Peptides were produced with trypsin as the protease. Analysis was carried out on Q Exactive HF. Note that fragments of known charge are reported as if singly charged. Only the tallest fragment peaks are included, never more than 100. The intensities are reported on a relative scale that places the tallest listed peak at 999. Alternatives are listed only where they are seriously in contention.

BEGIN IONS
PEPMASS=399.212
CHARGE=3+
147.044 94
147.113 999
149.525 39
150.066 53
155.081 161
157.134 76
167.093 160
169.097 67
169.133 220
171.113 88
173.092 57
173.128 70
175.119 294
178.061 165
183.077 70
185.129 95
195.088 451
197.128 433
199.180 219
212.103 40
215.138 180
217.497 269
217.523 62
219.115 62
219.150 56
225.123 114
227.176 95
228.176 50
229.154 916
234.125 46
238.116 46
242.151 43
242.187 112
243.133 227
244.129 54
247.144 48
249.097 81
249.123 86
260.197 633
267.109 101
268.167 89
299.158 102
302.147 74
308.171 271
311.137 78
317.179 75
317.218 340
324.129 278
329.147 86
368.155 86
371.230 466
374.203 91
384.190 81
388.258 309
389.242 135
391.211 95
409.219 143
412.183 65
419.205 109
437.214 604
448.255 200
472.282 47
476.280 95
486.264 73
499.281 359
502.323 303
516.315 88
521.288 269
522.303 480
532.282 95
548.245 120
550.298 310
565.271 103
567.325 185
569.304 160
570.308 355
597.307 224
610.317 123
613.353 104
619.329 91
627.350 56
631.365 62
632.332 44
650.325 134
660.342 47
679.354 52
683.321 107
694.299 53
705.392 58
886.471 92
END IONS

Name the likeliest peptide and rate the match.
- YKDGTELELK (high)

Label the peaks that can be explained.
147.11: y1
260.20: y2
389.24: y3
502.32: y4
631.37: y5
694.30: b6
242.19: y2-H2O
371.23: y3-H2O
613.35: y5-H2O